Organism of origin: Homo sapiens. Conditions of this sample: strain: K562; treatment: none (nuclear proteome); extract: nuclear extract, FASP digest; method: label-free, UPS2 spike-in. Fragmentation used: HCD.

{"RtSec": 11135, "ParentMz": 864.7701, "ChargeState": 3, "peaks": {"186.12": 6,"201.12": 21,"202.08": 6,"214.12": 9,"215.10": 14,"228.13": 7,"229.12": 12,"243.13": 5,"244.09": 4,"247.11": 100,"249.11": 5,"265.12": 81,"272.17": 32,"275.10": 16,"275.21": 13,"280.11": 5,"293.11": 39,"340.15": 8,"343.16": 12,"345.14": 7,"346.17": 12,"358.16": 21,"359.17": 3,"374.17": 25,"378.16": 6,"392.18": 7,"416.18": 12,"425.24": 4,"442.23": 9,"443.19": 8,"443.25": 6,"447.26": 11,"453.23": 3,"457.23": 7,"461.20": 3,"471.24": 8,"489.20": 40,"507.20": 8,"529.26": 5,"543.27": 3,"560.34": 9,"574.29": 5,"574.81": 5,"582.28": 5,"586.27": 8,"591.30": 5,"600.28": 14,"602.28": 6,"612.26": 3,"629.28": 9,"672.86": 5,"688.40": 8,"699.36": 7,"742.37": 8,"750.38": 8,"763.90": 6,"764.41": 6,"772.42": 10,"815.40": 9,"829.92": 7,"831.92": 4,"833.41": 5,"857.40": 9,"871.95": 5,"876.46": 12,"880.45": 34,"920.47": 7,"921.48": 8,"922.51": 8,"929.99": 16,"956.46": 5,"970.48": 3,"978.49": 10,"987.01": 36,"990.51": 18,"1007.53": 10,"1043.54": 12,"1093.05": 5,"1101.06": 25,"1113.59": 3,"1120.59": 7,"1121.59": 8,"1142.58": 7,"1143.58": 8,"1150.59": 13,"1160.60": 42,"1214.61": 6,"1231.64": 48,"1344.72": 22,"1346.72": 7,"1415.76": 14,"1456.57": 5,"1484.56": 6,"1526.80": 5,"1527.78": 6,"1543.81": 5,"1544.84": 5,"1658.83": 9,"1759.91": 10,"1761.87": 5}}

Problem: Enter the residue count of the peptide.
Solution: 24 residues long.

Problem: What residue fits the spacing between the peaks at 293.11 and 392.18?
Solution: The observed gap, 99.07, agrees with the residue mass of valine (V), 99.07.

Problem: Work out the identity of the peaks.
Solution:
int. NV-CO 186.12
int. VT 201.12
int. NV 214.12
int. VD 215.10
int. IN 228.13
int. DI 229.12
int. DQ 244.09
a2 265.12
b2-H2O 275.10
y2 275.21
b2 293.11
int. DIN 343.16
int. TDQ 345.14
b3-H2O 374.17
b3 392.18
int. TDQA 416.18
int. VDIN 442.23
y4 447.26
b4-H2O 489.20
b4 507.20
y5 560.34
b5-H2O 602.28
y13²⁺ 672.86
y6 688.40
y15-NH3²⁺ 763.90
y15²⁺ 772.42
b7-H2O 815.40
y16²⁺ 829.92
b7 833.41
y17-NH3²⁺ 871.95
y8 876.46
y17²⁺ 880.45
y18-NH3²⁺ 921.48
y18²⁺ 929.99
y19-NH3²⁺ 978.49
y19²⁺ 987.01
y9 990.51
y20²⁺ 1043.54
y21²⁺ 1101.06
y11-H2O 1142.58
y11-NH3 1143.58
y22²⁺ 1150.59
y11 1160.60
y12-NH3 1214.61
y12 1231.64
y13 1344.72
y14 1415.76
y15-NH3 1526.80
y15 1543.81
y16 1658.83
y17 1759.91

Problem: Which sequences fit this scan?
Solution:
1. EYVDINVTDQAIAGLNGMQLGDKK (prob. 0.99)

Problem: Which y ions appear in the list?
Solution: y2, y4, y5, y6, y8, y9, y11, y12, y13, y14, y15, y16, y17, y18, y19, y20, y21 and y22.

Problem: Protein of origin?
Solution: Splicing factor U2AF 65 kDa subunit (U2AF2, P26368), residues 306 to 329.